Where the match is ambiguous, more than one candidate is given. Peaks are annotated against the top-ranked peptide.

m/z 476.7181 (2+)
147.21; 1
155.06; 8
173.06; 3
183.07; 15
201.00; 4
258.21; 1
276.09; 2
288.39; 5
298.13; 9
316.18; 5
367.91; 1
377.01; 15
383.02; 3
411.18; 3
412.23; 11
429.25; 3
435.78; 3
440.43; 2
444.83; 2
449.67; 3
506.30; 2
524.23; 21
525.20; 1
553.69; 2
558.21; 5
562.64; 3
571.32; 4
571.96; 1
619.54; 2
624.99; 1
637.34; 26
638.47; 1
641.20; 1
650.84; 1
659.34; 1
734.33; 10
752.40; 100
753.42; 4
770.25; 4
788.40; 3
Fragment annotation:
752.40,y(6)
637.34,y(5)
524.23,y(4)
183.07,b(2)-18
377.01,y(6)^2
412.23,y(7)^2
734.33,y(6)-18
298.13,b(3)-18
558.21,b(5)-18
316.18,b(3)
201.00,b(2)
753.42,y(6) iso1
788.40,b(7)-18
411.18,b(4)-18
429.25,b(4)
173.06,a(2)
506.30,y(4)-18
659.34,b(6)-18
638.47,y(5) iso1
525.20,y(4) iso1
Proposed peptide: [Acetyl]-SADLM[Oxidation]TEK
Probability correct: 80%

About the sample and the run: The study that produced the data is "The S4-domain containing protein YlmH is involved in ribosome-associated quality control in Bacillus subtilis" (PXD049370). This sample is of Bacillus subtilis subsp. subtilis str. 168 origin. The study looks for new ribosome rescue factors in Bacillus subtilis and identifies YlmH as a ribosome-associated quality control factor. Proteomics of anti-FLAG pull-downs (YlmH-FLAG, other tagged proteins and an untagged control) confirmed that YlmH co-purifies with 50S ribosomal subunit proteins. Sample conditions: strain: 168; material: cells; medium: LB; extract: anti-FLAG affinity pull-down, in-gel tryptic digest. The protein sample was treated with trypsin for digestion. Acquired on Q Exactive Plus. Fragment tolerance: 0.5 m/z.